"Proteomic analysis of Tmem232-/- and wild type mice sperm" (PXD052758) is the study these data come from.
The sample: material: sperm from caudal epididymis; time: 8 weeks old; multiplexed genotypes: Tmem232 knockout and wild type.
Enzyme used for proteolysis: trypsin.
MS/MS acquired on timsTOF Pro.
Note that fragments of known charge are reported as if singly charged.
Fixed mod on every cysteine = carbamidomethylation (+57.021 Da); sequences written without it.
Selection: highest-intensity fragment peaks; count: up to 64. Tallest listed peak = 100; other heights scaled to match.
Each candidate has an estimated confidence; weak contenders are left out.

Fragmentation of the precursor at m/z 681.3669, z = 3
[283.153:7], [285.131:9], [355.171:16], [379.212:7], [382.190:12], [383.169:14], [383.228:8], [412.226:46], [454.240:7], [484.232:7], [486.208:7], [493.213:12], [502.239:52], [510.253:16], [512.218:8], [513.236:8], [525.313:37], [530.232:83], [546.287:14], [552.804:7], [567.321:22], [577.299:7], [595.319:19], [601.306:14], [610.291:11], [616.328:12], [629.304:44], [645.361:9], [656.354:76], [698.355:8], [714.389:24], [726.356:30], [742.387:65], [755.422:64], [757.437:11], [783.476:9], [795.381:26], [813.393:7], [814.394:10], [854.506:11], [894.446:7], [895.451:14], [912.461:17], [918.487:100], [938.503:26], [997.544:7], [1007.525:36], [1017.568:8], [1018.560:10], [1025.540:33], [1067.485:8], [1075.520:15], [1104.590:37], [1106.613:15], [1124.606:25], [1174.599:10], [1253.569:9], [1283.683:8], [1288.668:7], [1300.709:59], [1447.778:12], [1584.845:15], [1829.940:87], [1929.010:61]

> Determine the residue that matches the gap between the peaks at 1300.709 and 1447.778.
The interval measures 147.069 and matches phenylalanine (F), residue mass 147.068.

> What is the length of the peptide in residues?
The peptide is 18 residues long.

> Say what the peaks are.
- 412.226: y3 +HQK
- 525.313: y4 +L
- 656.354: y5 +M
- 755.422: y6 +V
- 918.487: y7 +Y
- 1017.568: y8 +V
- 1104.590: y9 +S
- 552.804: y9²⁺
- 1300.709: y11 +PV
- 1447.778: y12 +F
- 1584.845: y13 +H
- 1829.940: y16 +GST
- 1929.010: y17 +V
- 595.319: b6
- 742.387: b7 +F
- 938.503: b9 +PV
- 1025.540: b10 +S
- 1124.606: b11 +V
- 1283.683: y11-NH3
- 577.299: b6-H2O
- 1007.525: b10-H2O
- 1106.613: b11-H2O
- 567.321: a6
- 714.389: a7
- 997.544: a10
- 382.190: internal HFP
- 383.169: internal GSTH
- 383.228: internal PVSV
- 510.253: internal MLHQ
- 645.361: internal PVSVYV

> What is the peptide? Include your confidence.
#1 IVGSTHFPVSVYVMLHQK, 99%

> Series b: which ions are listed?
b6, b7, b9, b10 and b11.

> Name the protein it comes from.
Zona pellucida-binding protein 1 (Zpbp, Q62522), residues 62 to 79.